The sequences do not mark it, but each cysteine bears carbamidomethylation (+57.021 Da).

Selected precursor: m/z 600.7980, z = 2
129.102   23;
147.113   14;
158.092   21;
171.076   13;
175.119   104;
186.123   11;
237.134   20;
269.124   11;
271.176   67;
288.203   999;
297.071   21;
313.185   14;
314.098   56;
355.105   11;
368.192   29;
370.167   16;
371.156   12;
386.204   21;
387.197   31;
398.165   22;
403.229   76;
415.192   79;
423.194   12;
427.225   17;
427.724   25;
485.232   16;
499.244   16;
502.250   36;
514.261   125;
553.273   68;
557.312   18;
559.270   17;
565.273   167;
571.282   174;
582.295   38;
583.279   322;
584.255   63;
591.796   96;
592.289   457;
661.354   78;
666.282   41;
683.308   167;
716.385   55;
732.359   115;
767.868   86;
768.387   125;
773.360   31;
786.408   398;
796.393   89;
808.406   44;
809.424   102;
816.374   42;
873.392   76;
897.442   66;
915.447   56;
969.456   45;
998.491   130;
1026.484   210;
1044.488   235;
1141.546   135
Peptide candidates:
* REEPGNITQ[+0.9840]R [90%]
Mods: deamidation on Q9
Formula: C48H81N17O19
Theoretical neutral mass: 1199.5895 Da
Precursor error: -6.7 ppm
Share of listed intensity explained: 39%
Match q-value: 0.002
Protein match: Spectrin alpha chain, erythrocytic 1 (SPTA1, P02549)
Residues: 1047-1056
Peak annotations: y1-NH3 = 158.09; y1 = 175.12; b2-NH3 = 269.12; int(GNIT) = 386.20; a3 = 387.20; b3-NH3 = 398.17; b3 = 415.19; precursor-H2O^2 = 591.80; precursor-NH3^2 = 592.29; b6-NH3 = 666.28; b6 = 683.31; y7 = 786.41; b7 = 796.39; b8 = 897.44; y8 = 915.45; a9 = 998.49; b9 = 1026.48; y9 = 1044.49

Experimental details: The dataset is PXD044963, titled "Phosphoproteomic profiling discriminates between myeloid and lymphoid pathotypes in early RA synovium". Species of origin: Homo sapiens. Sample conditions: material: synovial tissue biopsy; clinical group: rheumatoid arthritis, lymphoid pathotype; treatment: none (treatment-naive); extract: total proteome. Peptides were generated by digestion with trypsin. Which instrument? Q Exactive.